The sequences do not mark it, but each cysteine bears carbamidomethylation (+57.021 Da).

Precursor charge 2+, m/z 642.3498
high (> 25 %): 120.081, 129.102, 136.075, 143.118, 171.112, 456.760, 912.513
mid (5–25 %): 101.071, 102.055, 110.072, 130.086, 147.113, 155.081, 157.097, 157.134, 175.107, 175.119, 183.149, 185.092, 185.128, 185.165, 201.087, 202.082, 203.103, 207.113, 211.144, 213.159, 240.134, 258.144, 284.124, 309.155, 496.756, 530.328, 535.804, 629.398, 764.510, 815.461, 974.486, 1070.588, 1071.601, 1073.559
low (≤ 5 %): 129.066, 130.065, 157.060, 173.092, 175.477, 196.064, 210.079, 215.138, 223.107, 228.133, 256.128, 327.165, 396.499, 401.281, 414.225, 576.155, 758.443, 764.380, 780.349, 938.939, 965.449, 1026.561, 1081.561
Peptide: GLSNPGEVEILR (high)
Mods: none
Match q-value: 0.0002
Organism: Mus musculus
Order not shown by the fragments: G1-L2, E9-L11
Peak identities: {"102.055": "imm E", "143.118": "a2", "155.081": "PG internal", "171.112": "b2", "175.119": "y1", "202.082": "SN internal", "240.134": "b3-H2O", "258.144": "b3", "284.124": "PGE internal", "456.760": "y8²⁺", "530.328": "y4", "629.398": "y5", "758.443": "y6", "815.461": "y7", "912.513": "y8", "1026.561": "y9"}

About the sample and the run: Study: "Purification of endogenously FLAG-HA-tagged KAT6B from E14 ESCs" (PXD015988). The specimen is from Mus musculus. The sample: strain: E14 embryonic stem cells; material: nuclear extract; genotype: endogenous N-terminal FLAG-HA-tagged Kat6b; treatment: FLAG affinity purification, bait KAT6B; extract: anti-FLAG pull-down eluate, in-gel trypsin digest. Proteins were subjected to digestion with trypsin. Acquired on Orbitrap Fusion Lumos with HCD.